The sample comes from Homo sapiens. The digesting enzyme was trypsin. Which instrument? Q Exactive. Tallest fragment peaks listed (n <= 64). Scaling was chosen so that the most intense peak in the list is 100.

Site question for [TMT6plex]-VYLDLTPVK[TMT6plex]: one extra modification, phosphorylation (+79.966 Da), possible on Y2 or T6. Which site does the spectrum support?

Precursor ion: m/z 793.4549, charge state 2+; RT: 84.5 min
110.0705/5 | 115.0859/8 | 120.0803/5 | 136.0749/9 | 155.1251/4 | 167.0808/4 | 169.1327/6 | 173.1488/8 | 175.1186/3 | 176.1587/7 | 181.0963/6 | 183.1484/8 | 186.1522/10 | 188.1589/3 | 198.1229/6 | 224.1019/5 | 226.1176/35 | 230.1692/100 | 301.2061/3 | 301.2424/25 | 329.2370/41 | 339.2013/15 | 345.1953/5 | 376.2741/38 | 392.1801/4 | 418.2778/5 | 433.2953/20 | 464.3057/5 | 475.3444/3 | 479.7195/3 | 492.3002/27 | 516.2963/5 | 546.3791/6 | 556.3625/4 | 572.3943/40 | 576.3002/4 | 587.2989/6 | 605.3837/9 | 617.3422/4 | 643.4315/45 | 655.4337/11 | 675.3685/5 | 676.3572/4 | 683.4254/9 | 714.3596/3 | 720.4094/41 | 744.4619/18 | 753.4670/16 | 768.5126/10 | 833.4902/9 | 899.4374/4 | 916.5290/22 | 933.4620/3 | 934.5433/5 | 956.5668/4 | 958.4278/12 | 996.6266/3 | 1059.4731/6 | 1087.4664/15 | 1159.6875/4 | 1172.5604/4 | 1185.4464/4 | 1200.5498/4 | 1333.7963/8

Evidence: b2 at 492.3002, b4 at 720.4094 and b5 at 833.4902. Fits T6. Does not fit Y2. The site turns out to be T6: [TMT6plex]-VYLDLT[Phospho]PVK[TMT6plex].

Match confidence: 0.99
Peak labels: 136.0749 (immonium Y), 230.1692 (tag ion), 301.2424 (a1), 329.2370 (b1), 376.2741 (y1), 392.1801 (internal YLD), 464.3057 (a2), 475.3444 (y2), 492.3002 (b2), 572.3943 (y3), 605.3837 (b3), 655.4337 (y4-H3PO4), 720.4094 (b4), 744.4619 (precursor-H3PO4²⁺), 768.5126 (y5-H3PO4), 833.4902 (b5), 916.5290 (b6-H3PO4), 996.6266 (y7-H3PO4), 1159.6875 (y8-H3PO4)